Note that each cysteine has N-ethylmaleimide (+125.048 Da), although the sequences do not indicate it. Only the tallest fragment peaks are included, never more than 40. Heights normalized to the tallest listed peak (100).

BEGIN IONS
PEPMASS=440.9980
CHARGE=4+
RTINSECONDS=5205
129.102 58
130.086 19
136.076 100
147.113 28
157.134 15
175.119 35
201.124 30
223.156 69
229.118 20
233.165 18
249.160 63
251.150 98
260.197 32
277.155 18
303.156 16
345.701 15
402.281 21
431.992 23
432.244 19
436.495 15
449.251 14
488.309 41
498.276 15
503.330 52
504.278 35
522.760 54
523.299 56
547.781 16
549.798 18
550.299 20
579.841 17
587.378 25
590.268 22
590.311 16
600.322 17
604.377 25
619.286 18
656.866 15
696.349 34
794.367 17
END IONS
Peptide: HLPTLTHDELTTVRK (99%)
Chemical formula: C77H129N23O24
Calculated monoisotopic mass: 1759.9581 Da
Share of listed intensity explained: 45%
Bonds covered: 9 of 14
Measured neutral mass: 1759.963 Da
Residues the ladder does not order: H1-L2, P3-T4, H7-E9, V13-R14
Labelled peaks: [(251.150, "b2"), (223.156, "a2"), (129.102, "y1-H2O"), (522.760, "b9^2"), (503.330, "y4"), (504.278, "y13^3"), (147.113, "y1"), (604.377, "y5"), (402.281, "y3"), (550.299, "PTLTH internal"), (130.086, "y1-NH3"), (549.798, "y9^2"), (600.322, "y10^2"), (436.495, "precursor-H2O^4"), (656.866, "y11^2"), (449.251, "b4")]

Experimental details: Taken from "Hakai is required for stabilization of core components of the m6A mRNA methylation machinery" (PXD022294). The specimen is from Drosophila melanogaster. Sample conditions: strain: S2R+; material: cells; genotype: control knockdown (lacZ dsRNA). The sample was digested using trypsin. Instrument = Q Exactive Plus; fragmentation = HCD.